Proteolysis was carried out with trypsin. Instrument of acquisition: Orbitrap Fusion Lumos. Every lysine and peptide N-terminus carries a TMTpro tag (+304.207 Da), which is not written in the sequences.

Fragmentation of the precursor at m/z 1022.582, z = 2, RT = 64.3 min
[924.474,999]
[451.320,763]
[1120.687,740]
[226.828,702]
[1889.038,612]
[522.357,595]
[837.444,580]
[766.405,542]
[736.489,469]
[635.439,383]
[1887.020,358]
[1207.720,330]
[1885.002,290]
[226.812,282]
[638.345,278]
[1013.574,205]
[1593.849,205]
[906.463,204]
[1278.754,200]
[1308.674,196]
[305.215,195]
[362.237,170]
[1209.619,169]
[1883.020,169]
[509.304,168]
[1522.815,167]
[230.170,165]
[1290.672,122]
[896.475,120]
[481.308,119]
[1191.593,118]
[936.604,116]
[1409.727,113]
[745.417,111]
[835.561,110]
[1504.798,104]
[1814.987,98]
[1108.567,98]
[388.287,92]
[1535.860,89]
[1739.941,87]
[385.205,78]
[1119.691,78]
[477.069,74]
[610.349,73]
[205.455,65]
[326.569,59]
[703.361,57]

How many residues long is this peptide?
The peptide is 14 residues long.

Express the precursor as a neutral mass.
That works out to 2043.149 Da: (m/z − 1.00728) × 2.

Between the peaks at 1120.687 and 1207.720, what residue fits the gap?
The two peaks differ by 87.033; this matches serine (S), residue mass 87.032.

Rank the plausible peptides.
GFEQASPSTVTLAK (secure)

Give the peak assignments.
mz,ion
305.22,tag ion
362.24,b_1
385.21,PSTV internal
451.32,y_1
481.31,a_2
509.30,b_2
522.36,y_2
610.35,a_3
635.44,y_3
638.35,b_3
736.49,y_4
766.41,b_4
835.56,y_5
837.44,b_5
896.48,a_6
906.46,b_6-18
924.47,b_6
936.60,y_6
1013.57,parent-18(2+)
1108.57,b_8
1120.69,y_8
1191.59,b_9-18
1207.72,y_9
1209.62,b_9
1278.75,y_10
1290.67,b_10-18
1308.67,b_10
1409.73,b_11
1504.80,b_12-18
1522.82,b_12
1535.86,y_12
1593.85,b_13

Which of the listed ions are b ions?
b1, b2, b3, b4, b5, b6, b8, b9, b10, b11, b12 and b13.